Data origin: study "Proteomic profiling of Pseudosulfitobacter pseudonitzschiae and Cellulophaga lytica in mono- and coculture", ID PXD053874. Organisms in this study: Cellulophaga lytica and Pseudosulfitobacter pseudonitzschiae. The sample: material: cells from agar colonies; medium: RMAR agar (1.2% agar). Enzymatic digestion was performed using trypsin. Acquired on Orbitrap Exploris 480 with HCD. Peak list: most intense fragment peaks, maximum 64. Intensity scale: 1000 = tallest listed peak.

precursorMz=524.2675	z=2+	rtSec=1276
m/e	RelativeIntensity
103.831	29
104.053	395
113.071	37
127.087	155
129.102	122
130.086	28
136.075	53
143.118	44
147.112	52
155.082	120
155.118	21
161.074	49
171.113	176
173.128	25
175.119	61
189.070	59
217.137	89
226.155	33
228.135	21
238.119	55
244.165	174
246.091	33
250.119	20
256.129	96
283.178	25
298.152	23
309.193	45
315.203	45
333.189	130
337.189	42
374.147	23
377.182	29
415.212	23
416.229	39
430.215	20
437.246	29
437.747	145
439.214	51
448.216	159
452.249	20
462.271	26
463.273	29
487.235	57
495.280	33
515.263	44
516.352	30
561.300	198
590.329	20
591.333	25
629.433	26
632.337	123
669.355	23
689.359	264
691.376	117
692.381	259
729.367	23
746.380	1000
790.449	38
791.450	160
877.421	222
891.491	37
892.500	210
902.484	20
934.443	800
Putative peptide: IGMGGALDSAR, 0.99
Formula: C42H74N14O15S | Error: +2.4 ppm | Share of listed intensity explained: 59% | Bonds covered: 9 of 10 | Protein: Malate dehydrogenase (mdh, F0RGC3) | Observed mass: 1046.520 Da | Peptide ends: one end was not made by the enzyme | Stretches of unproven order: S9-A10
Assigned peaks: 746.380 (y_8), 934.443 (y_10), 104.053 (imm(M)), 689.359 (y_7), 877.421 (y_9), 561.300 (y_5), 171.113 (b_2), 448.216 (y_4), 333.189 (y_3), 632.337 (y_6), 175.119 (y_1), 189.070 (internal GM), 487.235 (b_6), 439.214 (y_9 2+), 161.074 (internal GM-CO), 515.263 (precursor-H2O 2+), 143.118 (a_2), 246.091 (internal GMG)